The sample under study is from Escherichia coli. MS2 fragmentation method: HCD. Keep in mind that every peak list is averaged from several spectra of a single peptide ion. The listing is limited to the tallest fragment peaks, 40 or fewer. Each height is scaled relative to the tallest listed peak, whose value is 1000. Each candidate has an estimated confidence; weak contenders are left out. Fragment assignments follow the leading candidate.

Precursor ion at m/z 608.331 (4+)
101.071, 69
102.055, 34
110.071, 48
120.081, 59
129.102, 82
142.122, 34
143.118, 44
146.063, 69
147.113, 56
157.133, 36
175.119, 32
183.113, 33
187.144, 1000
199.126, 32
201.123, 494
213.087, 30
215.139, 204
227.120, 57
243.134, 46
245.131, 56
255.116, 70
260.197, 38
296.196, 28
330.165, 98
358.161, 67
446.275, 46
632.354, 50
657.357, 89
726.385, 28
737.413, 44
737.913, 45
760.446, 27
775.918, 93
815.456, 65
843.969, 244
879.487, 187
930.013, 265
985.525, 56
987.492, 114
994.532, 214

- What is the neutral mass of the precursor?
  It is 2429.295 Da, since (m/z − 1.00728) × 4 gives that value.

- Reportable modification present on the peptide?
  No, none to report.

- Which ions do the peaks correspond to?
  y1 +K 147.113 | y2 +L 260.197 | y3 +W 446.275 | y4 +W 632.354 | y5 +K 760.446 | y11++ 737.413 | y13++ +GV 815.456 | y14++ +G 843.969 | y15++ +A 879.487 | y16++ +T 930.013 | y17++ +E 994.532 | b2 +TI 215.139 | b3 +D 330.165 | y1-H2O 129.102 | y17-H2O++ 985.525 | a2 187.144 | LE internal 243.134 | DLE internal 358.161 | imm. E 102.055 | y11++ isotope 737.913

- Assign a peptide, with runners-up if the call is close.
  1. TIDLETAGGVIDRDTIKWWLK: confident, 99%